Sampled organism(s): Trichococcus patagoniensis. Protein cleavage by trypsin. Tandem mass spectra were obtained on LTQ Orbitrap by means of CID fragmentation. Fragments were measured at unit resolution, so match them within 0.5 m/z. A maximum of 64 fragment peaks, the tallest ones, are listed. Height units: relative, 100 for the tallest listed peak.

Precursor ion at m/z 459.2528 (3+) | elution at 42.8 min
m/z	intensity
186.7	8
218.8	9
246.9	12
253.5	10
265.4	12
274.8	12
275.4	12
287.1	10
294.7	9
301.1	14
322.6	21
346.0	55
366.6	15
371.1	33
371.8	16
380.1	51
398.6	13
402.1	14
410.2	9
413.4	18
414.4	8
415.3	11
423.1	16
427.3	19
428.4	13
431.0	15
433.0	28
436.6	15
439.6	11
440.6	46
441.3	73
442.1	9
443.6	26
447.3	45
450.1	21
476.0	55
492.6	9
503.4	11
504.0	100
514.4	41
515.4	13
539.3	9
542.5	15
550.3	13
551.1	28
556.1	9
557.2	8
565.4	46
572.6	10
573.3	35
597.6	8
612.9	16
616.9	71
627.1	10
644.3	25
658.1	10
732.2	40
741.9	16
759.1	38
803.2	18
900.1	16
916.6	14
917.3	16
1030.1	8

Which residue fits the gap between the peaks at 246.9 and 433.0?
The gap is 186.1, which matches tryptophan (W), residue mass 186.1.

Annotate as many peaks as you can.
y3 +AQK 346.0
y5 +NL 573.3
y5^2 287.1
y6^2 +A 322.6
y7 +D 759.1
y7^2 380.1
y8^2 +L 436.6
y10^2 +WA 565.4
b2 +VF 246.9
b3 +W 433.0
b4 +A 504.0
b6 +LD 732.2
b6^2 366.6
b7 +A 803.2
b7^2 402.1
b8 +N 917.3
b10^2 +LA 551.1
y6-NH3 627.1
b8-H2O^2 450.1
y5-NH3 or y10-H2O^2 556.1

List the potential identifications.
VFWALDANLAQK (near certain)